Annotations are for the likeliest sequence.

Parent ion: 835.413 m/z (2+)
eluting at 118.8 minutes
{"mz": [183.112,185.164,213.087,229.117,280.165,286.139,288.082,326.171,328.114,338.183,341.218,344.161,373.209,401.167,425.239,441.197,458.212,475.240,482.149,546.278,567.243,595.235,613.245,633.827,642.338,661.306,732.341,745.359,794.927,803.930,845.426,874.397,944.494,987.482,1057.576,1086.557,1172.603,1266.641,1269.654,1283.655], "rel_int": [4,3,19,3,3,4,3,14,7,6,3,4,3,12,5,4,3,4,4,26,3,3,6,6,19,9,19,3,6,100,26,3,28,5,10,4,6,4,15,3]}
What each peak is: 338.183 = y2; 475.240 = y3; 546.278 = y4; 661.306 = y5; 732.341 = y6; 845.426 = y7; 944.494 = y8; 1057.576 = y9; 1172.603 = y10; 1269.654 = y11; 286.139 = b3; 401.167 = b4; 613.245 = b6; 458.212 = y3-NH3; 595.235 = b6-H2O; 213.087 = int DP; 229.117 = int DI; 288.082 = int GDD; 326.171 = int PDI; 328.114 = int DDP; 425.239 = int PDIV; 441.197 = int DPDI
Sequences that fit:
- LGDDPDIVIADAHYR [firm]
Elemental formula: C73H112N20O25; Calculated mass: 1668.8107 Da; Intensity explained: 57%; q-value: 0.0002; From protein: Ferrous iron transport protein B (feoB-1, Q8KBP3); Position in protein: 257-271; Species: Chlorobaculum tepidum; Termini: one end was not made by the enzyme

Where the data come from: Source organism: Chlorobaculum tepidum TLS. Sample conditions: material: whole cell lysate; time: 40 hours post incubation. enzyme=trypsin. Which fragmentation method? HCD.